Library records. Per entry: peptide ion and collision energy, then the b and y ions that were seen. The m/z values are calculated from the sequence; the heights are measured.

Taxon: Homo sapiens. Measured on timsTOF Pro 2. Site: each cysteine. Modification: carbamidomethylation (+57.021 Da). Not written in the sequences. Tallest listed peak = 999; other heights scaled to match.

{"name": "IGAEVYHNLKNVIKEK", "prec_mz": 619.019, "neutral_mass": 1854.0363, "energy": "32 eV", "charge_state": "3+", "mz_array": [242.1499,276.1554,365.7265,371.1925,404.2504,470.2609,486.3160,499.2587,517.3344,543.3375,563.3062,611.8669,616.4028,620.3276,633.3243,669.8619,693.3986,726.4039,730.4457,742.9328,770.3832,790.4514,807.4541,842.9727,854.9727,858.5407,871.4834,884.4261,971.6248,997.5101,1085.6677,1125.6051,1222.7267,1338.7164,1385.7899,1484.8584,1613.9010], "intensity_array": [65,103,56,60,57,132,145,53,149,83,93,200,121,74,69,73,289,79,260,336,50,100,232,556,90,103,999,93,73,83,122,36,40,75,28,32,48], "annotation": ["b3","y2","y6^2","b4","y3","b5","y8^2","b9^2","y4","y9^2","b10^2","y10^2","y5","b11^2","b6","b12^2","y11^2","b13^2","y6","y12^2","b7","b14^2","y13^2","y14^2","b15^2","y7","y15^2","b8","y8","b9","y9","b10","y10","b12","y11","y12","y13"]}

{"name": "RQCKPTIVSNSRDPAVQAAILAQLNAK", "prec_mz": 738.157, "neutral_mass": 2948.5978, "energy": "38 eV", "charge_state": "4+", "mz_array": [285.1670,386.2001,445.1976,535.7924,573.2926,573.3355,644.3726,670.3453,757.4567,771.8939,855.9388,870.5407,884.4771,905.4730,941.5778,969.5023,1012.6149,1033.5713,1040.5394,1090.1133,1097.0815,1140.6372,1140.6736], "intensity_array": [335,654,457,420,489,345,409,999,733,202,595,255,138,484,345,202,510,266,303,319,223,584,271], "annotation": ["b2","b6^2","b3","b9^2","b4","y5","y6","b5","y7","b13^2","b15^2","y8","b7","b16^2","y9","b17^2","y10","y20^2","b19^2","y21^2","b20^2","y22^2","y11"]}

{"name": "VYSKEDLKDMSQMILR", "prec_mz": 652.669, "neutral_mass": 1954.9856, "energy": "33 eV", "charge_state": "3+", "mz_array": [263.1390,288.2030,350.1711,401.2871,478.2660,482.2609,532.3276,539.7744,561.2939,605.2946,607.3086,617.8359,648.8107,660.3862,675.3494,712.8400,722.3356,739.8707,747.4182,778.3602,803.9182,835.4196,847.4342,878.4587,928.9659,963.5146,993.4856,1078.5415,1121.5806,1234.6647,1349.6915,1478.7341], "intensity_array": [556,340,427,371,417,412,448,427,355,443,376,999,433,438,566,381,587,433,443,376,536,345,963,340,654,283,500,330,458,129,443,427], "annotation": ["b2","y2","b3","y3","b4","b8^2","y4","b9^2","y9^2","b10^2","b5","y10^2","b11^2","y5","y11^2","b12^2","b6","y12^2","y6","b13^2","y13^2","b7","y14^2","y7","y15^2","b8","y8","b9","y9","y10","y11","y12"]}